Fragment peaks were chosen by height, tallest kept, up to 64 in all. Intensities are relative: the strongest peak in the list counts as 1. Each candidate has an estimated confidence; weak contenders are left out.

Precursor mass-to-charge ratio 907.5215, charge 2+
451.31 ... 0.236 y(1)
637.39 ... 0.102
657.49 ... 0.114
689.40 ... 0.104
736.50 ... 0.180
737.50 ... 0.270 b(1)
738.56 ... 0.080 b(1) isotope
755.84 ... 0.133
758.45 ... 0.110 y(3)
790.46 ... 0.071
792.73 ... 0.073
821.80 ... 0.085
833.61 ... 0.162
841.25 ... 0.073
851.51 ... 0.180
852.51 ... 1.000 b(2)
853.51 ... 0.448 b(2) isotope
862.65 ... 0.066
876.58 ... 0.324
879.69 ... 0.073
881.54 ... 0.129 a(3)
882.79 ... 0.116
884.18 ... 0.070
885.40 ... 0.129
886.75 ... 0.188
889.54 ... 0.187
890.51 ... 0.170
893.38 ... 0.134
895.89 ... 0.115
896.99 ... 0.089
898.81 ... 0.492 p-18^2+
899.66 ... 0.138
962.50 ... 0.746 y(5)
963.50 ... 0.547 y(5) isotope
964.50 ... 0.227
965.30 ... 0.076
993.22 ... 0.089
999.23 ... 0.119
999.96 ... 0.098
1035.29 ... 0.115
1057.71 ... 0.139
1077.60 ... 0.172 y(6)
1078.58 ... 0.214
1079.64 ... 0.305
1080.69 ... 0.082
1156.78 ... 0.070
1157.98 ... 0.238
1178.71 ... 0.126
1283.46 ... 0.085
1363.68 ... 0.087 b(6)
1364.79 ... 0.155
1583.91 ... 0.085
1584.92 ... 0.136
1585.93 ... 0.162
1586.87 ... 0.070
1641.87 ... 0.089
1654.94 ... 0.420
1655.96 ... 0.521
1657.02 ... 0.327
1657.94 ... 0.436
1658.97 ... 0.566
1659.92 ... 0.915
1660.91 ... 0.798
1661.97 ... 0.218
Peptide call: [TMTpro]-K[TMTpro]DGFC[Carbamidomethyl]FK[TMTpro]
Confidence in the match: 85%
Next best: something else, probability 15%
Modified residues: a TMTpro tag on the N-terminus, a TMTpro tag on K1, carbamidomethylation on C5 and a TMTpro tag on K7
Calculated mass: 1813.0378 Da
Error: -5.2 ppm
Cleavages seen: 4 of 6
Precursor neutral mass: 1813.028 Da

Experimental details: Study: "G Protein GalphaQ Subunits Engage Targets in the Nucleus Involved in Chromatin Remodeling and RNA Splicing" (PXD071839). The sample was sourced from Homo sapiens. Proximity labeling screen to identify signaling partners of the G protein alpha subunit Galphaq in HEK293A cells using TurboID fused to wild-type or constitutively active (Q209L) Galphaq, with a plasma membrane-targeted TurboID-CaaX as a non-specific control, each in triplicate. Biotinylated proteins were captured by streptavidin and quantified by TMT10plex multiplexed LC-MS/MS. enzyme=trypsin. Fragmentation was carried out by CID, with Orbitrap Fusion as the instrument. Fragment tolerance: 0.5 m/z.